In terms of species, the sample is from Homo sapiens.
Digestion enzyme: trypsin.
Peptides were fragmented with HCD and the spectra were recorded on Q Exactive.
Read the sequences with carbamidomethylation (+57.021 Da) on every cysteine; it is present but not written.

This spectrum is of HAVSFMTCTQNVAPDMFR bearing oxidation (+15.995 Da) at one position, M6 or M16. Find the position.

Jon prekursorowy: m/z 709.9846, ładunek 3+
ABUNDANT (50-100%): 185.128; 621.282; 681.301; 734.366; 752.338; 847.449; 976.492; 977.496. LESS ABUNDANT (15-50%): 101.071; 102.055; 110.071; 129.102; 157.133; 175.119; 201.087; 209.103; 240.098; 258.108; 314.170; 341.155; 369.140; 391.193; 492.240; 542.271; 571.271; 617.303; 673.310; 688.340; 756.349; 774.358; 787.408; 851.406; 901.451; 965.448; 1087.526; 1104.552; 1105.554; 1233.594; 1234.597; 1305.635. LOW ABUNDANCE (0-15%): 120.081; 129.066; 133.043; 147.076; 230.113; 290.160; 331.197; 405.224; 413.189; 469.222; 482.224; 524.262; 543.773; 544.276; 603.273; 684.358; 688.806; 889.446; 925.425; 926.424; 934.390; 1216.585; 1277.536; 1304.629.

The site is M16, and the peptide is written HAVSFMTCTQNVAPDM[Oxidation]FR. ion(s): b6 at 673.310, y5 at 681.301 and y6 at 752.338 | fits: M16 | does not fit: M6.

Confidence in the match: 0.99
Identified fragments: 101.071 is immonium Q, 110.071 is immonium H, 120.081 is immonium F, 133.043 is immonium C(cam), 175.119 is y1, 209.103 is b2, 290.160 is b3-H2O, 341.155 is y5++, 405.224 is y3-CH4SO, 469.222 is y3, 524.262 is b5-H2O, 542.271 is b5, 617.303 is y5-CH4SO, 673.310 is b6, 681.301 is y5, 688.340 is y6-CH4SO, 688.806 is b12++, 752.338 is y6, 756.349 is b7-H2O, 774.358 is b7, 787.408 is y7-CH4SO, 851.406 is y7, 901.451 is y8-CH4SO, 934.390 is b8, 965.448 is y8, 1277.536 is b11
Likely interfering peptide: LAEQELIETSER (2+, m/z 709.36): 185.128 is b2, 314.170 is b3, 391.193 is y3, 492.240 is y4, 571.271 is b5, 621.282 is y5, 684.358 is b6, 734.366 is y6, 847.449 is y7, 976.492 is y8, 1104.552 is y9, 1233.594 is y10, 1304.629 is y11